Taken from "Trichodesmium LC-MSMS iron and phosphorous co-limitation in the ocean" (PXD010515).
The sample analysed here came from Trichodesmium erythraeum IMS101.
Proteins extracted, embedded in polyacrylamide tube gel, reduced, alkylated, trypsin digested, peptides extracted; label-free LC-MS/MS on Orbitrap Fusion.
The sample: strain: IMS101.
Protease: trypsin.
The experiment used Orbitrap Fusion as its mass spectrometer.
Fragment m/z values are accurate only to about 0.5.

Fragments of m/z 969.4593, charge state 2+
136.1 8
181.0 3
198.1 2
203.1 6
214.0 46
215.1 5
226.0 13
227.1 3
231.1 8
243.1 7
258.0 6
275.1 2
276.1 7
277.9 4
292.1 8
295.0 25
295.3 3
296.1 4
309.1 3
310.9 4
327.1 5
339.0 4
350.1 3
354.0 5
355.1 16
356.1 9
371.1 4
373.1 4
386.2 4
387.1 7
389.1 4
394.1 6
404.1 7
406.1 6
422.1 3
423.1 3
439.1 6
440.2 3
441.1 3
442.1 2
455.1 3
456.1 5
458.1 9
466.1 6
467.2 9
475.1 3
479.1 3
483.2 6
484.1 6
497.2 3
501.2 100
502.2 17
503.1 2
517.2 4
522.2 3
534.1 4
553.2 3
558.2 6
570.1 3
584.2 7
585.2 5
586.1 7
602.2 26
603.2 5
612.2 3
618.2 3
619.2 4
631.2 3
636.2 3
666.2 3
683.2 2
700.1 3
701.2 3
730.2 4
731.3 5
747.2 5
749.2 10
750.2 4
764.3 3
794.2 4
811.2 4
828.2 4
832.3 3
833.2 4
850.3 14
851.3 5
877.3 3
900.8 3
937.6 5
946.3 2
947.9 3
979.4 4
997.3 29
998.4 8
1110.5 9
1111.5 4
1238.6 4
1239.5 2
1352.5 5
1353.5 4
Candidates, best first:
  FM(ox)YQNQIFTFTPQEK | 99%
Formula: C90H128N20O26S
Error: +0.6 ppm
Explained intensity: 53%
Bonds covered: 12 of 14
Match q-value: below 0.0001
From protein: Phycobilisome linker polypeptide (Tery_3909, Q10XT2)
Stretches of unproven order: F1-M2, E14-K15
Fragment annotation: {"501.2": "y4", "997.3": "y8", "602.2": "y5", "295.0": "b2", "502.2": "y4 M+1", "850.3": "y7", "749.2": "y6", "458.1": "b3", "1110.5": "y9", "998.4": "y8 M+1", "136.1": "Imm-Y", "276.1": "y2", "584.2": "y5-H2O", "404.1": "y3", "586.1": "b4", "387.1": "y3-NH3", "558.2": "a4", "258.0": "y2-H2O", "483.2": "y4-H2O", "603.2": "y5 M+1", "1352.5": "y11", "731.3": "y6-H2O", "851.3": "y7 M+1", "750.2": "y6 M+1", "1238.6": "y10", "1111.5": "y9 M+1", "386.2": "y3-H2O", "811.2": "b6-NH3", "979.4": "y8-H2O", "1353.5": "y11 M+1", "828.2": "b6", "700.1": "b5", "832.3": "y7-H2O", "683.2": "b5-NH3", "1239.5": "y10 M+1"}